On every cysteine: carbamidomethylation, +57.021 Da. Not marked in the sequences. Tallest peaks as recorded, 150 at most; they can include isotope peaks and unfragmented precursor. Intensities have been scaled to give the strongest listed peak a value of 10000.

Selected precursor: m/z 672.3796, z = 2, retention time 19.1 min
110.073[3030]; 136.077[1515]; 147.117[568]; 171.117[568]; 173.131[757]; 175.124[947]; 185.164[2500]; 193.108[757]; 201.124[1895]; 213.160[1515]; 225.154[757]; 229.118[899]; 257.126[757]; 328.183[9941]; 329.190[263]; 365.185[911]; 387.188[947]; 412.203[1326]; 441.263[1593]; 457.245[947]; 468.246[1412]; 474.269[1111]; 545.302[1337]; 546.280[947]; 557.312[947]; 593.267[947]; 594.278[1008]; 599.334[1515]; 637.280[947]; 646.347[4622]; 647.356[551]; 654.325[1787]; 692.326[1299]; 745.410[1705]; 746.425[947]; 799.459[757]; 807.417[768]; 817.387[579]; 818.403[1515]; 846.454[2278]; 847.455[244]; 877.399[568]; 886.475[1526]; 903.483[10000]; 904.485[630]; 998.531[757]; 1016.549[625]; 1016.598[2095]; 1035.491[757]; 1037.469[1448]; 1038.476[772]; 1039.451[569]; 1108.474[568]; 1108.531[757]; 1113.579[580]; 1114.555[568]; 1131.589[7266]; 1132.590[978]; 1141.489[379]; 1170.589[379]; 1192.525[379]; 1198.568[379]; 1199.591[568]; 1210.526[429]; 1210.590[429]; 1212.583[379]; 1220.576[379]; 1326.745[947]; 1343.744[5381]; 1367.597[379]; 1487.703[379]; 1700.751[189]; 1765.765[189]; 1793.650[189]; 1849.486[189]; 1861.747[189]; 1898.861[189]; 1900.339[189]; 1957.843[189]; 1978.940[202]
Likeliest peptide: LVDIGTVTAQQAK (high)
Chemical formula: C58H102N16O20 | Bonds covered: 9 of 12 | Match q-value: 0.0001 | Precursor neutral mass: 1342.745 Da | Order not shown by the fragments: L1-V2, Q11-K13
Matched peaks:
185.16 → a2
201.12 → y2-NH3
213.16 → b2
229.12 → internal-DI
328.18 → b3
329.19 → b3 isotope
441.26 → b4
457.25 → y4-NH3
474.27 → y4
545.30 → y5
599.33 → b6
646.35 → y6
647.36 → y6 isotope
745.41 → y7
799.46 → b8
846.45 → y8
847.46 → y8 isotope
886.48 → y9-NH3
903.48 → y9
904.49 → y9 isotope
998.53 → b10
1016.55 → y10
1113.58 → y11-H2O
1114.56 → y11-NH3
1131.59 → y11
1132.59 → y11 isotope
1343.74 → precursor

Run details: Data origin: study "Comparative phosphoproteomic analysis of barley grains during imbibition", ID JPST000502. Recorded for this sample: organism: Hordeum vulgare; strain: Golden Promise; material: embryo; extract: phosphopeptide enrichment (HAMMOC, titania). The digestion used trypsin. Acquisition was done on TripleTOF 5600.